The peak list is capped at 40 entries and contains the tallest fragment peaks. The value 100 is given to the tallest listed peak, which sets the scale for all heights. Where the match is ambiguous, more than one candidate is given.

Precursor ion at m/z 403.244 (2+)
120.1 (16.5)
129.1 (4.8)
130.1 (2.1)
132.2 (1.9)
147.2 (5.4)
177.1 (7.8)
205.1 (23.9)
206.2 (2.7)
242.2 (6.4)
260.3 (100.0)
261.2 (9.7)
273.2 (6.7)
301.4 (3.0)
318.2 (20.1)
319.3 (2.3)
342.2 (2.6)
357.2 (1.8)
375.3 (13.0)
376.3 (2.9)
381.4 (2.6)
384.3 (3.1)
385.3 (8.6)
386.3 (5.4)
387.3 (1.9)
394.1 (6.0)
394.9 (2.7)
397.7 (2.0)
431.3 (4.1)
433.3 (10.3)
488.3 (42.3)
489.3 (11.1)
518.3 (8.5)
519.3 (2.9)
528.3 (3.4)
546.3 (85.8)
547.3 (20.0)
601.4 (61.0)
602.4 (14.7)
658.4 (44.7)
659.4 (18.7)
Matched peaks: 129.1 y1-H2O, 147.2 y1, 177.1 a2, 205.1 b2, 242.2 y2-H2O, 260.3 y2, 301.4 y5^2, 318.2 b3, 357.2 y3-H2O, 375.3 y3, 376.3 y3 isotope, 431.3 b4, 488.3 y4, 489.3 y4 isotope, 528.3 b5-H2O, 546.3 b5, 547.3 b5 isotope, 601.4 y5, 602.4 y5 isotope, 658.4 y6, 659.4 b6
Suggested sequence: FGLLDIK (confident)
Modified residues: none
Elemental formula: C39H64N8O10
Organism: Magallana gigas
Measured neutral mass: 804.473 Da

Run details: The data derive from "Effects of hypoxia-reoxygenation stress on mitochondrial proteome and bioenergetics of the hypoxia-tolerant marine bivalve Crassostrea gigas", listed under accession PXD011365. Organism(s): Magallana gigas. Peptides were generated by digestion with trypsin. Fragment tolerance: 0.5 m/z.